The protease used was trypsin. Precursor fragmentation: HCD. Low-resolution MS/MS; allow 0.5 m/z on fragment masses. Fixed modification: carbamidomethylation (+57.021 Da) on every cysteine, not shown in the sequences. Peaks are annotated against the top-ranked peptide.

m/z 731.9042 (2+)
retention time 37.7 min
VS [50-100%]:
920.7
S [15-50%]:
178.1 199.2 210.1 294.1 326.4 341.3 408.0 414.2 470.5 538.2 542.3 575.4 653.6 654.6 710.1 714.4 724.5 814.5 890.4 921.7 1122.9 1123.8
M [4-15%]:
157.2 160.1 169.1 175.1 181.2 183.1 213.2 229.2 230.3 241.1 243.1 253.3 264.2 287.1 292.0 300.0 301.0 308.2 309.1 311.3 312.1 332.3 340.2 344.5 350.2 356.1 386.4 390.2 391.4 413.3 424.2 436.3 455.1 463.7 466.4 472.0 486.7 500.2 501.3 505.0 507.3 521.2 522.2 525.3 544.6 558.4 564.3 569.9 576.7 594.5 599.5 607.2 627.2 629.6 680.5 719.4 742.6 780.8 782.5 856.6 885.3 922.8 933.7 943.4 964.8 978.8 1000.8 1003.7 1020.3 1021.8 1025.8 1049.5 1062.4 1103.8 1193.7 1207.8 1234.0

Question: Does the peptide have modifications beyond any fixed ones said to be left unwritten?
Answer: Negative.

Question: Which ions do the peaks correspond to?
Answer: 175.1 y1 | 653.6 y7 | 724.5 y8 | 920.7 y10 | 1021.8 y11 | 1122.9 y12 | 341.3 b4 | 978.8 b11 | 157.2 y1-18 | 229.2 y2-17 | 326.4 y3-17 | 1003.7 y11-18 | 525.3 b6-18 | 414.2 y4 or a5 | 921.7 y10 iso1 | 1123.8 y12 iso1

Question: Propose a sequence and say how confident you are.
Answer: AAPTTTPVAPAAAPAR
ID confidence: 99%

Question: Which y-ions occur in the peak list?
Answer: y1, y7, y8, y10, y11 and y12.